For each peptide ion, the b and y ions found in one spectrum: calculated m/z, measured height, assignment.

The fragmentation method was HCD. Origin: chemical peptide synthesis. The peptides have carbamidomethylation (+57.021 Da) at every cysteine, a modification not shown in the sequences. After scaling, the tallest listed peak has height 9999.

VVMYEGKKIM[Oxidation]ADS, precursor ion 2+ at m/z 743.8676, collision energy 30
199.1441 8197 b2; 221.0768 500 y2; 330.1846 3300 b3; 439.1493 700 y4; 493.2479 600 b4; 579.2790 2900 y10++
644.7993 9999 y11++; 680.3284 1000 y6; 691.3464 3200 b12++; 694.3334 2900 y12++; 808.4233 500 y7; 865.4448 3100 y8
935.5019 600 b8; 994.4874 2700 y9; 1048.5859 700 b9; 1157.5507 2800 y10; 1288.5912 2900 y11

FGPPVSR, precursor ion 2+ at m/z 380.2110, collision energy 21
205.0972 700 b2; 229.6397 100 y4++; 278.1661 9999 y5++; 306.6768 400 y6++; 458.2722 1600 y4; 555.3250 1300 y5
612.3464 1100 y6

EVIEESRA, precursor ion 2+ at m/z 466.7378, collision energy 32
229.1183 1800 b2; 246.1561 300 y2; 333.1881 3000 y3; 352.6823 300 y6++; 462.2307 4699 y4; 591.2733 9999 y5
704.3574 8100 y6; 803.4258 400 y7

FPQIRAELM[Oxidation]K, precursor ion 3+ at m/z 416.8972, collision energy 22
147.1128 107 y1; 245.1284 323 b2; 438.7522 430 y7++; 502.7815 3117 y8++; 551.3079 9999 y9++

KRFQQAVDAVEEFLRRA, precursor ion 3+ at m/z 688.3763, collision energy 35
285.2033 100 b2; 331.7085 300 y5++; 380.2166 100 b6++; 396.2298 300 y6++; 487.2643 300 b8++; 510.2853 300 y8++
522.7829 200 b9++; 545.8038 1200 y9++; 688.3889 9999 b5; 752.3994 100 y13++; 759.4260 100 b6; 889.9628 500 y15++
973.5214 400 b8; 1044.5585 100 b9

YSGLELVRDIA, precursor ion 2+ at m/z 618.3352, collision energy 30
203.1390 400 y2; 251.1026 4499 b2; 308.1241 3401 b3; 408.2347 200 y7++; 421.2082 900 b4; 474.2671 3100 y4
517.2693 1600 b9++; 550.2507 700 b5; 573.3355 4199 y5; 663.3348 500 b6; 686.4196 6298 y6; 815.4622 9999 y7
928.5462 1500 y8; 985.5677 9398 y9; 1033.5312 2199 b9; 1072.5997 5297 y10; 1146.6154 300 b10

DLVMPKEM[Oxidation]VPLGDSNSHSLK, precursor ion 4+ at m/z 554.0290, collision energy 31
147.1128 1666 y1; 229.1183 9999 b2; 260.1969 417 y2; 328.1867 3542 b3; 347.2289 833 y3; 385.5315 1250 y11+++
386.7010 1250 y7++; 444.2145 417 y8++; 459.2272 417 b4; 472.7253 1459 y9++; 484.2878 417 y4; 529.2673 1459 y10++
553.2786 625 y15+++; 571.3198 833 y5; 577.7936 7914 y11++; 578.7906 1250 b10++; 585.6296 7499 y16+++; 627.3279 625 y12++
629.3098 2707 y17+++; 662.3325 1042 y18+++; 685.3628 1042 y6; 700.8456 625 y13++; 721.3569 208 b13++; 765.3669 625 y14++
772.3948 1666 y7; 829.4143 625 y15++; 877.9407 4582 y16++; 887.4218 1042 y8; 943.4609 417 y17++; 944.4432 6039 y9
960.4529 417 b8; 1057.5272 1459 y10; 1059.5214 417 b9; 1154.5801 2500 y11; 1156.5741 417 b10